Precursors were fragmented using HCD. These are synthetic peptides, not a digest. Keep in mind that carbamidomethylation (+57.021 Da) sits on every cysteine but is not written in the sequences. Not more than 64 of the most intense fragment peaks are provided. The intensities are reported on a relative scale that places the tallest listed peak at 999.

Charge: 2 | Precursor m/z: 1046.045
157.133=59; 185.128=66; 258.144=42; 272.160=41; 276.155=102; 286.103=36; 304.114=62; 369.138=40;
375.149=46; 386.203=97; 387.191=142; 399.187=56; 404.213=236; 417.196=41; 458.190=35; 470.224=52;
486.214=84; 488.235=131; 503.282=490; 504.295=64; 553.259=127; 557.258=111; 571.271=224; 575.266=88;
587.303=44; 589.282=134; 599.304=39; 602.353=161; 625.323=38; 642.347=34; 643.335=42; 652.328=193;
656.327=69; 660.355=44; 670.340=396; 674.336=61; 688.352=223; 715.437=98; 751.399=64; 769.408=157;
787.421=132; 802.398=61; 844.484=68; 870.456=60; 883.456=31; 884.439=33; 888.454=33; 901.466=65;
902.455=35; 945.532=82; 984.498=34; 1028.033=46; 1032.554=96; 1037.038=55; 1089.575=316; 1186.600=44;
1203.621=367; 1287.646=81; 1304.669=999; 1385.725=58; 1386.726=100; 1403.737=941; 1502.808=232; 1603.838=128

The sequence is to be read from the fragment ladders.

Precursor: m/z 1046.045; charge: 2+; neutral mass: 2090.075 Da.

Starting from water plus a proton (19.018), the y series reads from the C-terminus:
y2 276.155: +257.137 = a gap that may be E + K, or R + T (this step gives no order)
y3 404.213: +128.058 = Q
y4 503.282: +99.069 = V
y5 602.353: +99.071 = V
y6 715.437: +113.084 = L/I
y7 844.484: +129.047 = E
y8 945.532: +101.048 = T
y9 1032.554: +87.022 = S
y10 1089.575: +57.021 = G
y11 1203.621: +114.046 = N
y12 1304.669: +101.048 = T
y13 1403.737: +99.068 = V
y14 1502.808: +99.071 = V
y15 1603.838: +101.030 = T
Delta mass, final y ion to intact peptide (MH+): 487.24 = residues not identified by this step

Reading from the N-terminal end, the b series starts at a proton (1.007):
b2 185.128: +184.121 = a gap that may be A + L/I (this step gives no order)
b3 272.160: +87.032 = S
b4 387.191: +115.031 = D
b5 488.235: +101.044 = T
b6 589.282: +101.047 = T
b7 688.352: +99.070 = V
b8 787.421: +99.069 = V

What the steps support is {184.121}SDTTVVTNGSTELVVQ{257.137}; they leave the rest open. Each L may be isoleucine.

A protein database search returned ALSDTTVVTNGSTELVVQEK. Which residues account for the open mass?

184.121 = AL (calculated 184.121)
257.137 = EK (calculated 257.138)
Whole peptide: calculated 2090.074 Da, measured 2090.075.

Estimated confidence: 99%
Marked peaks: 276.16 is y2, 404.21 is y3, 503.28 is y4, 602.35 is y5, 715.44 is y6, 844.48 is y7, 945.53 is y8, 1032.55 is y9, 1089.58 is y10, 1203.62 is y11, 1304.67 is y12, 1403.74 is y13, 1502.81 is y14, 1603.84 is y15, 185.13 is b2, 272.16 is b3, 387.19 is b4, 488.24 is b5, 589.28 is b6, 688.35 is b7, 787.42 is b8, 258.14 is y2-H2O, 386.20 is y3-H2O, 1186.60 is y11-NH3, 1287.65 is y12-NH3, 1385.73 is y13-H2O, 1386.73 is y13-NH3, 901.47 is y17-H2O²⁺, 470.22 is b5-H2O, 571.27 is b6-H2O, 670.34 is b7-H2O, 769.41 is b8-H2O, 870.46 is b9-H2O, 984.50 is b10-H2O, 157.13 is a2, 660.36 is a7, 1037.04 is p-H2O²⁺, 286.10 is SDT-H2O internal, 304.11 is SDT internal, 375.15 is GSTE internal, 417.20 is LSDT internal